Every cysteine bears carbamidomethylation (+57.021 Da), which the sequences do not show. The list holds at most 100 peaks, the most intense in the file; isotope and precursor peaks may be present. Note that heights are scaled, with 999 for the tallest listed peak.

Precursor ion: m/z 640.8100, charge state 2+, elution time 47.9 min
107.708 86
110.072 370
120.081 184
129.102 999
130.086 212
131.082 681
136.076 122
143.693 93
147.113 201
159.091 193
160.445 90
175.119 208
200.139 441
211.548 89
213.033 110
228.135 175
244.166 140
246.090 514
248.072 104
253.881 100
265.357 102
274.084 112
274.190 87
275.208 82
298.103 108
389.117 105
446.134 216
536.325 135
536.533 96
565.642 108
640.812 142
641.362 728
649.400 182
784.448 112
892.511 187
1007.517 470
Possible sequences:
  (+26)-SCDGWLNFKK: 90%
Modified residues: an acetaldehyde adduct on the N-terminus
Order not fixed by the main ion series: S1-C2, N7-F8
Peak identities: 120.081 immonium F, 129.102 y1-H2O+, 130.086 y1-NH3+, 147.113 y1+, 159.091 immonium W, 246.090 a2+, 274.084 b2+, 275.208 y2+, 389.117 b3+, 446.134 b4+, 536.325 y4+, 640.812 prec++, 649.400 y5+, 892.511 y7+, 1007.517 y8+

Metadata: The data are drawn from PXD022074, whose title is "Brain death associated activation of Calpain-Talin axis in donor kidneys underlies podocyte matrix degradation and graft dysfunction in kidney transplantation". The sample derives from Homo sapiens. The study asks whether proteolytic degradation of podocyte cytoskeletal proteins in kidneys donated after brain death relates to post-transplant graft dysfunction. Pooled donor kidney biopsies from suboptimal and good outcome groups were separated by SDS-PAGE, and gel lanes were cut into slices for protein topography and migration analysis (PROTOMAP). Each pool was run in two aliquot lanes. Recorded for this sample: run type: fraction series; material: kidney cortex biopsy, pooled; fraction: gel slice 12. Protease for the digest: trypsin. The measurements were made on Q Exactive HF.